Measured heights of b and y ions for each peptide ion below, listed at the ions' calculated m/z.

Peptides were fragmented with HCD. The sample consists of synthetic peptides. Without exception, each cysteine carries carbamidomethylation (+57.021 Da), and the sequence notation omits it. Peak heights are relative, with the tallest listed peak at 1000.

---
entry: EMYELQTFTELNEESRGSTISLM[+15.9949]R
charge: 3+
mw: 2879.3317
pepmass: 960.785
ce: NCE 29
ms2:
  175.119: 129  # y1
  261.090: 306  # b2
  424.154: 210  # b3
  553.196: 177  # b4
  666.280: 81  # b5
  691.341: 65  # y12(2+)
  748.362: 210  # y13(2+)
  804.904: 194  # y14(2+)
  869.425: 145  # y15(2+)
  880.456: 48  # y8
  919.949: 597  # y16(2+)
  993.483: 758  # y17(2+)
  1044.007: 1000  # y18(2+)
  1108.037: 903  # y19(2+)
  1164.579: 581  # y20(2+)
  1229.100: 290  # y21(2+)
  1310.632: 210  # y22(2+)

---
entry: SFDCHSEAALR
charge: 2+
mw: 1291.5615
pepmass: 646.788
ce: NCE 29
ms2:
  175.119: 500  # y1
  235.108: 300  # b2
  288.203: 130  # y2
  350.135: 340  # b3
  359.240: 70  # y3
  392.209: 390  # y7(2+)
  430.277: 310  # y4
  472.224: 930  # y8(2+)
  529.738: 1000  # y9(2+)
  559.320: 310  # y5
  603.272: 330  # y10(2+)
  734.256: 50  # b6
  783.411: 870  # y7
  863.299: 70  # b7
  934.336: 50  # b8
  943.441: 320  # y8
  1005.373: 150  # b9
  1058.468: 600  # y9
  1118.457: 140  # b10

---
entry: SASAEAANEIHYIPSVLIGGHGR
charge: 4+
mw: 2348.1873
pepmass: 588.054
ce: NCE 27
ms2:
  159.076: 830  # b2
  175.119: 50  # y1
  232.140: 40  # y2
  242.125: 60  # y5(2+)
  246.108: 180  # b3
  298.667: 140  # y6(2+)
  317.146: 60  # b4
  355.209: 130  # y7(2+)
  369.199: 60  # y3
  426.221: 180  # y4
  446.188: 30  # b5
  483.242: 1000  # y5
  496.785: 490  # y10(2+)
  587.985: 210  # y16(3+)
  596.326: 610  # y6
  611.664: 270  # y17(3+)
  635.343: 540  # y18(3+)
  678.357: 400  # y19(3+)
  702.036: 170  # y20(3+)
  703.389: 120  # y13(2+)
  709.410: 250  # y7
  725.699: 60  # b22(3+)
  731.047: 390  # y21(3+)
  759.931: 60  # y14(2+)
  808.479: 50  # y8
  881.473: 110  # y16(2+)
  895.511: 40  # y9
  916.992: 140  # y17(2+)
  952.510: 140  # y18(2+)
  992.564: 320  # y10
  1017.032: 110  # y19(2+)
  1357.638: 40  # b13

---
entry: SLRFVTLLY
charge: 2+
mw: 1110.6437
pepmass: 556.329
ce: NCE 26
ms2:
  182.081: 360  # y1
  295.165: 310  # y2
  352.708: 10  # b6(2+)
  357.224: 10  # b3
  409.250: 120  # b7(2+)
  465.792: 100  # b8(2+)
  603.361: 70  # b5
  704.409: 130  # b6
  817.493: 1000  # b7
  930.577: 590  # b8

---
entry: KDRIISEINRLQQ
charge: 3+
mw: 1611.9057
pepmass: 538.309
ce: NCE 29
ms2:
  147.076: 140  # y1
  244.129: 30  # b2
  257.161: 30  # b4(2+)
  275.135: 40  # y2
  313.703: 210  # b5(2+)
  357.219: 100  # b6(2+)
  386.227: 40  # y6(2+)
  388.219: 20  # y3
  400.230: 30  # b3
  421.740: 430  # b7(2+)
  478.282: 310  # b8(2+)
  513.314: 60  # b4
  535.304: 40  # b9(2+)
  544.320: 110  # y4
  613.354: 290  # b10(2+)
  626.398: 130  # b5
  658.363: 700  # y5
  669.896: 290  # b11(2+)
  685.399: 90  # y11(2+)
  713.430: 30  # b6
  733.926: 1000  # b12(2+)
  742.913: 330  # y12(2+)
  771.447: 260  # y6
  842.473: 280  # b7
  900.490: 80  # y7
  955.557: 20  # b8
  987.522: 160  # y8

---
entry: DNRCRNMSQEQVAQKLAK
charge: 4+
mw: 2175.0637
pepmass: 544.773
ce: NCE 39
ms2:
  147.113: 510  # y1
  218.150: 230  # y2
  230.077: 40  # b2
  329.716: 70  # y6(2+)
  331.234: 270  # y3
  351.659: 30  # b5(2+)
  386.178: 60  # b3
  408.680: 90  # b6(2+)
  459.329: 230  # y4
  474.200: 200  # b7(2+)
  517.716: 470  # b8(2+)
  581.746: 750  # b9(2+)
  587.388: 160  # y5
  646.267: 1000  # b10(2+)
  658.425: 450  # y6
  710.296: 620  # b11(2+)
  757.493: 170  # y7
  759.830: 100  # b12(2+)
  795.349: 110  # b13(2+)
  859.378: 90  # b14(2+)

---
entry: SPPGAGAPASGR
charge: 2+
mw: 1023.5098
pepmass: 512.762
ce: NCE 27
ms2:
  185.092: 330  # b2
  282.145: 40  # b3
  339.166: 20  # b4
  410.203: 70  # b5
  420.720: 410  # y10(2+)
  467.225: 10  # b6
  469.246: 470  # y11(2+)
  487.262: 150  # y5
  538.262: 50  # b7
  558.299: 30  # y6
  615.321: 160  # y7
  686.358: 50  # y8
  743.379: 150  # y9
  840.432: 1000  # y10

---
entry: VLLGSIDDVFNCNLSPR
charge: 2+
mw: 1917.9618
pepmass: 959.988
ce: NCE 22
ms2:
  175.119: 20  # y1
  213.160: 190  # b2
  272.172: 600  # y2
  326.244: 100  # b3
  359.204: 840  # y3
  383.265: 70  # b4
  470.297: 150  # b5
  472.288: 90  # y4
  583.381: 190  # b6
  586.331: 170  # y5
  698.408: 170  # b7
  725.343: 30  # y12(2+)
  746.361: 230  # y6
  768.859: 30  # y13(2+)
  797.370: 290  # y14(2+)
  813.435: 170  # b8
  853.912: 1000  # y15(2+)
  860.404: 500  # y7
  910.454: 80  # y16(2+)
  912.504: 360  # b9
  1007.473: 870  # y8
  1059.572: 160  # b10
  1106.541: 140  # y9
  1173.615: 90  # b11
  1221.568: 200  # y10
  1333.646: 50  # b12
  1336.595: 520  # y11
  1447.689: 20  # b13
  1449.679: 130  # y12
  1536.711: 50  # y13
  1560.773: 190  # b14
  1593.733: 110  # y14
  1647.805: 100  # b15
  1706.817: 20  # y15

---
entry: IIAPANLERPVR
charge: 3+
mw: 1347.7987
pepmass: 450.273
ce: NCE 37
ms2:
  175.119: 270  # y1
  227.175: 230  # b2
  264.174: 50  # y4(2+)
  298.213: 10  # b3
  371.240: 170  # y3
  385.238: 20  # y6(2+)
  442.259: 70  # y7(2+)
  477.778: 170  # y8(2+)
  526.304: 800  # y9(2+)
  561.823: 1000  # y10(2+)
  618.365: 180  # y11(2+)
  656.384: 20  # y5
  769.468: 20  # y6
  883.511: 30  # y7
  954.548: 30  # y8
  1051.601: 20  # y9

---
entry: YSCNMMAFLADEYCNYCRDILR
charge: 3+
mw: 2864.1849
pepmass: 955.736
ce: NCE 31
ms2:
  175.119: 130  # y1
  251.103: 50  # b2
  401.287: 130  # y3
  411.133: 40  # b3
  516.314: 30  # y4
  525.176: 50  # b4
  555.280: 10  # y8(2+)
  635.295: 20  # y9(2+)
  656.217: 60  # b5
  716.827: 90  # y10(2+)
  781.348: 360  # y11(2+)
  838.861: 130  # y12(2+)
  874.380: 340  # y13(2+)
  930.922: 420  # y14(2+)
  1004.456: 650  # y15(2+)
  1039.975: 1000  # y16(2+)
  1105.495: 930  # y17(2+)
  1109.552: 10  # y8
  1171.015: 370  # y18(2+)
  1228.037: 340  # y19(2+)
  1308.052: 140  # y20(2+)
  1351.568: 110  # y21(2+)